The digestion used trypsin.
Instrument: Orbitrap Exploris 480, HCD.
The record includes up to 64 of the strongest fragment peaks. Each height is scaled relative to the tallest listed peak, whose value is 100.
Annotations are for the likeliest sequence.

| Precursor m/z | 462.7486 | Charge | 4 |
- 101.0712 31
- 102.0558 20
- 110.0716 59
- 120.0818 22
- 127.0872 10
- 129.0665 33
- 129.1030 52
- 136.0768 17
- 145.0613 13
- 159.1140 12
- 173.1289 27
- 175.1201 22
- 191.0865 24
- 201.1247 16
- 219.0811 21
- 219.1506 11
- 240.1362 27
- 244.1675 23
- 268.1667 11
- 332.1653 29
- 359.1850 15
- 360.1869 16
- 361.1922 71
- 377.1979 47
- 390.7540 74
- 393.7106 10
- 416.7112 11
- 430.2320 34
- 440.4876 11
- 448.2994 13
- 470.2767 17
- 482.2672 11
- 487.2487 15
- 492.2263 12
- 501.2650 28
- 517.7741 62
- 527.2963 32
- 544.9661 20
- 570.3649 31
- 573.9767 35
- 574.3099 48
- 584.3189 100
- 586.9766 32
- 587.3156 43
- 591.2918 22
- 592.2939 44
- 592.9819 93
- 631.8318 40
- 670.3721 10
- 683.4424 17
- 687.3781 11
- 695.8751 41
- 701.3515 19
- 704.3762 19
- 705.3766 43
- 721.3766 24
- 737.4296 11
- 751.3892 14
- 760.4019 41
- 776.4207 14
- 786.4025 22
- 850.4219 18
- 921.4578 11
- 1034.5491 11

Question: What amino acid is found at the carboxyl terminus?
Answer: Arginine (R)

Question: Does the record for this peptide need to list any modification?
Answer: No modification to report.

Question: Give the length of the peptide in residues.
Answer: Residue count: 18.

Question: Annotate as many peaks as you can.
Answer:
  175.1201 y1
  470.2767 y4
  527.2963 y5
  584.3189 y6
  721.3766 y7
  361.1922 y7²⁺
  850.4219 y8
  921.4578 y9
  1034.5491 y10
  517.7741 y10²⁺
  631.8318 y12²⁺
  695.8751 y13²⁺
  760.4019 y14²⁺
  544.9661 y15³⁺
  573.9767 y16³⁺
  592.9819 y17³⁺
  129.0665 b2
  701.3515 b7
  416.7112 y8-H2O²⁺
  751.3892 y14-H2O²⁺
  101.0712 a2
  145.0613 int GS
  173.1289 int SL-CO
  201.1247 int SL
  102.0558 Imm-E
  110.0716 Imm-H
  574.3099 y16³⁺ iso1

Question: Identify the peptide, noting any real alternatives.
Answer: {"AGSLEKDLLAEHGGPTPR": 0.99}

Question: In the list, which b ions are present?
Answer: b2 and b7.

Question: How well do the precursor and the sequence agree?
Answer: Theoretical m/z = 462.7457, thus error = +6.3 ppm.

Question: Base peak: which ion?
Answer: Ion y6 is the peak at m/z 584.3189: the last 6 residues (GGPTPR), charge 1+.